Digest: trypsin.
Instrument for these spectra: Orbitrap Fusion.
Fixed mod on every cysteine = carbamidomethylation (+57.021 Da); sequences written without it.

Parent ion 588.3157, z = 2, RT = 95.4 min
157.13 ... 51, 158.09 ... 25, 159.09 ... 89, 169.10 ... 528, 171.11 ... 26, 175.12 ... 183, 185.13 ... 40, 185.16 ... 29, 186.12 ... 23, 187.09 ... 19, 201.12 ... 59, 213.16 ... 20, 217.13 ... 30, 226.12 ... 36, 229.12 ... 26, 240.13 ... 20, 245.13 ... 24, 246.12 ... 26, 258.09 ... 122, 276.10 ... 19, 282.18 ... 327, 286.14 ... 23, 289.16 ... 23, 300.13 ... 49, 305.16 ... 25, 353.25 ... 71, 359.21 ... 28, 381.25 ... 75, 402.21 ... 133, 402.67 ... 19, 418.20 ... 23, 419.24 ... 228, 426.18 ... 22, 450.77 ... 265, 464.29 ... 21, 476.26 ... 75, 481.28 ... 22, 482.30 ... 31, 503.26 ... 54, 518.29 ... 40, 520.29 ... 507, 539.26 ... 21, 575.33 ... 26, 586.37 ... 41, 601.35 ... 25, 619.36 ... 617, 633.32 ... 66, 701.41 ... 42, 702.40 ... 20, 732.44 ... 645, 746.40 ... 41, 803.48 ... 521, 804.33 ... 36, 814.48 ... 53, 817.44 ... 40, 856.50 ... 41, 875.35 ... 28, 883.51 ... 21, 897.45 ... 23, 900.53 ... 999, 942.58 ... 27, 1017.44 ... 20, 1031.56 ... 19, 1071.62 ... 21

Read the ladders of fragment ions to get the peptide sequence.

For the precursor at m/z 588.3157 in charge state 2+, the neutral mass is 1174.617 Da.

From a start of water plus a proton (19.018), the y ions read from the C-terminal end:
y1 175.12: +156.10 = R
y3 419.24: +244.12 = maybe F + P, or L/I + M; order not shown
y4 520.29: +101.05 = T
y5 619.36: +99.07 = V
y6 732.44: +113.08 = L/I
y7 803.48: +71.04 = A
y8 900.53: +97.05 = P
y9 1031.56: +131.03 = M
The last y ion falls 144.06 short of MH+, which corresponds to maybe G + S; order not shown

These steps get as far as [144.06 Da]MPALVT[244.12 Da]R, leaving the gaps open. Read L as L or I.

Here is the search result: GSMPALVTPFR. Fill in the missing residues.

The gap of 144.06 is GS, calculated 144.053.
The gap of 244.12 is PF, calculated 244.121.
Total: 1174.617 Da calculated, 1174.617 Da from the precursor.

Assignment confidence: 0.99
Peak labels: 157.13 -> int(AL-CO); 158.09 -> y1-NH3; 169.10 -> int(PA); 175.12 -> y1; 185.13 -> int(AL); 185.16 -> int(LV-CO); 201.12 -> int(VT); 213.16 -> int(LV); 217.13 -> int(PF-CO); 245.13 -> int(PF); 258.09 -> b3-H2O; 276.10 -> b3; 282.18 -> int(PAL); 300.13 -> int(MPA); 305.16 -> y2-NH3; 381.25 -> int(PALV); 402.21 -> y3-NH3; 419.24 -> y3; 426.18 -> b5-H2O; 450.77 -> y8^2; 482.30 -> int(PALVT); 503.26 -> y4-NH3; 520.29 -> y4; 539.26 -> b6-H2O; 601.35 -> y5-H2O; 619.36 -> y5; 732.44 -> y6; 803.48 -> y7; 883.51 -> y8-NH3; 900.53 -> y8; 1031.56 -> y9